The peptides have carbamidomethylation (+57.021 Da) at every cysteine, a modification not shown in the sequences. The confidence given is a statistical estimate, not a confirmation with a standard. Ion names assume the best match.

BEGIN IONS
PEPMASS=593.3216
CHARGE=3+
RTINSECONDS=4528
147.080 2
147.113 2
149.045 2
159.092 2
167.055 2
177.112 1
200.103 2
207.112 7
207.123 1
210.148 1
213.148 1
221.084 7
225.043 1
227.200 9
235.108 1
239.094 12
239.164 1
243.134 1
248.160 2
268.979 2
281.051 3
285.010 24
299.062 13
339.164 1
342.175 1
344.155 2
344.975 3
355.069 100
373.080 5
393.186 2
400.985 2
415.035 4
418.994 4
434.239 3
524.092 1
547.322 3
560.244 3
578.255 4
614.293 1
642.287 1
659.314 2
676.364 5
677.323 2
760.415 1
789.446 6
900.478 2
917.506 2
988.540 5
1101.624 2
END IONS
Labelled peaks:
147.113: y1 +K
248.160: y2 +T
434.239: y3 +W
547.322: y4 +L
676.364: y5 +E
789.446: y6 +I
917.506: y7 +Q
988.540: y8 +A
1101.624: y9 +L
235.108: b2 +SF
578.255: b5 +TNQ
677.323: b6 +V
900.478: y7-NH3
560.244: b5-H2O
659.314: b6-H2O
207.112: a2
342.175: int NQV
344.155: int TNQ
159.092: immonium W
Rank 1: SFTNQVLAQIELWTK
P(correct): 99%
Mods: none
Formula: C82H128N20O24
Monoisotopic mass: 1776.9410 Da
Intensity explained: 21%
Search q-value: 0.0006
Source protein: Adenosylhomocysteinase (Ahcy, Q27580)
Organism: Drosophila melanogaster
Observed mass: 1776.943 Da
Cleavage: one end was not made by the enzyme

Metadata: The specimen is from Drosophila melanogaster. Sample details: material: ovary; extract: streptavidin-enriched biotinylated peptides. The proteins underwent trypsin digestion. Fragmentation: HCD; instrument: Orbitrap Eclipse.